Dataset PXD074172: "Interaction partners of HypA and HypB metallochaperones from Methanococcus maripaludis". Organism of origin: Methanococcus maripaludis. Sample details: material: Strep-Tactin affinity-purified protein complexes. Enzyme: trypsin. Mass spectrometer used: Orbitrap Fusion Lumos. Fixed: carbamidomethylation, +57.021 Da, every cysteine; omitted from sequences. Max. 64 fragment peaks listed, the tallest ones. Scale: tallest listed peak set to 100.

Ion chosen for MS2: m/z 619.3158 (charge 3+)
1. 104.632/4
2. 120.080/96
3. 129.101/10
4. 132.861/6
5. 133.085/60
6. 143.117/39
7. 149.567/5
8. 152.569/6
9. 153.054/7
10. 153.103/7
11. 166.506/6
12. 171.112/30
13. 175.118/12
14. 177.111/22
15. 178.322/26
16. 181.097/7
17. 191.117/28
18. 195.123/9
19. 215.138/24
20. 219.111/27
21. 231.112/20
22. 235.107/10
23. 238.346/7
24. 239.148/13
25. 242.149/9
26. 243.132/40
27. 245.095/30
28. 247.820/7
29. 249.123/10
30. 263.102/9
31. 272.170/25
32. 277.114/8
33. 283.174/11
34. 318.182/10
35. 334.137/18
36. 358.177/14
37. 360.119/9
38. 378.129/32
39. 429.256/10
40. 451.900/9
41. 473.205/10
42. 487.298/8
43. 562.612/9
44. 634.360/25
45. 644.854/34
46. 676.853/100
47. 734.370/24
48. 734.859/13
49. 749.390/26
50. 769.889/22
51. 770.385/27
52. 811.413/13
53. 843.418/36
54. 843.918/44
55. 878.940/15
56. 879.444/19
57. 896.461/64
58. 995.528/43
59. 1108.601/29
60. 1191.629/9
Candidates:
- VAFADPM[Oxidation]LVFDFSKPR (99%)
Modifications: oxidation on M7
Elemental formula: C87H130N20O23S
Monoisotopic mass: 1854.9338 Da
Matched intensity: 69%
Measured neutral mass: 1854.926 Da
Ions assigned:
1. 104.632/4 "unassigned"
2. 120.080/96 "imm. F"
3. 129.101/10 "unassigned"
4. 132.861/6 "unassigned"
5. 133.085/60 "unassigned"
6. 143.117/39 "a2"
7. 149.567/5 "unassigned"
8. 152.569/6 "unassigned"
9. 153.054/7 "unassigned"
10. 153.103/7 "b2-H2O"
11. 166.506/6 "unassigned"
12. 171.112/30 "b2"
13. 175.118/12 "y1"
14. 177.111/22 "unassigned"
15. 178.322/26 "unassigned"
16. 181.097/7 "unassigned"
17. 191.117/28 "AF-CO internal"
18. 195.123/9 "unassigned"
19. 215.138/24 "unassigned"
20. 219.111/27 "AF internal"
21. 231.112/20 "unassigned"
22. 235.107/10 "FS internal"
23. 238.346/7 "unassigned"
24. 239.148/13 "unassigned"
25. 242.149/9 "unassigned"
26. 243.132/40 "unassigned"
27. 245.095/30 "PM[Oxidation] internal"
28. 247.820/7 "unassigned"
29. 249.123/10 "unassigned"
30. 263.102/9 "FD internal"
31. 272.170/25 "y2"
32. 277.114/8 "unassigned"
33. 283.174/11 "unassigned"
34. 318.182/10 "b3"
35. 334.137/18 "FAD internal"
36. 358.177/14 "PM[Oxidation]L internal"
37. 360.119/9 "DPM[Oxidation] internal"
38. 378.129/32 "unassigned"
39. 429.256/10 "unassigned"
40. 451.900/9 "unassigned"
41. 473.205/10 "DPM[Oxidation]L internal"
42. 487.298/8 "y4"
43. 562.612/9 "y14^3+"
44. 634.360/25 "y5"
45. 644.854/34 "y11-CH4SO^2+"
46. 676.853/100 "y11^2+"
47. 734.370/24 "y12^2+"
48. 734.859/13 "unassigned"
49. 749.390/26 "y6"
50. 769.889/22 "y13^2+"
51. 770.385/27 "y13^2+ iso1"
52. 811.413/13 "unassigned"
53. 843.418/36 "y14^2+"
54. 843.918/44 "y14^2+ iso1"
55. 878.940/15 "y15^2+"
56. 879.444/19 "y7-NH3"
57. 896.461/64 "y7"
58. 995.528/43 "y8"
59. 1108.601/29 "y9"
60. 1191.629/9 "unassigned"